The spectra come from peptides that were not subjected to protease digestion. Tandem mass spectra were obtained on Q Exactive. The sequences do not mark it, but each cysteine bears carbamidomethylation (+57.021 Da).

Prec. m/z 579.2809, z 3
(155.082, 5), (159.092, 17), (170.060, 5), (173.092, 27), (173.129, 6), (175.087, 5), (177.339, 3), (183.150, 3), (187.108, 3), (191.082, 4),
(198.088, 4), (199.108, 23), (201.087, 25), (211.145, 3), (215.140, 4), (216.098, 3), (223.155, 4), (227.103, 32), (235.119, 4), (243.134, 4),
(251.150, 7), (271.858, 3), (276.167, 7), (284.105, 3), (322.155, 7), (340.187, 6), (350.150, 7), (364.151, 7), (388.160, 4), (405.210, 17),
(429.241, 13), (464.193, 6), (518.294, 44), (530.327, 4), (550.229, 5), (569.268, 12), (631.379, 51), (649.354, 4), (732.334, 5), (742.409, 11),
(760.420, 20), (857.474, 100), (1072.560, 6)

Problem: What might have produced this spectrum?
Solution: AEYWNSQPEILERT
Reliability: 99%
Not ruled out: none

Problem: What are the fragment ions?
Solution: 159.092 = Imm-W, 173.092 = a2, 198.088 = int SQ-H2O, 199.108 = int PE-CO, 201.087 = b2, 215.140 = int EI-CO, 216.098 = int SQ, 227.103 = int PE, 243.134 = int EI, 276.167 = y2, 322.155 = int YW-CO, 340.187 = int PEI, 350.150 = int YW, 364.151 = b3, 388.160 = int WNS, 405.210 = y3, 429.241 = y7²⁺, 464.193 = int YWN, 518.294 = y4, 550.229 = b4, 631.379 = y5, 742.409 = y6-H2O, 760.420 = y6, 857.474 = y7, 1072.560 = y9

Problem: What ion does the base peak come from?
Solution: m/z 857.474, ion y7, the last 7 residues (PEILERT), charge 1+.

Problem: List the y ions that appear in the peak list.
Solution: y2, y3, y4, y5, y6, y7 and y9.

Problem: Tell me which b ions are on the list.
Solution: b2, b3 and b4.

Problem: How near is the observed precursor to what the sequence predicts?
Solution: Against the calculated m/z of 579.2810, the error is -0.3 ppm.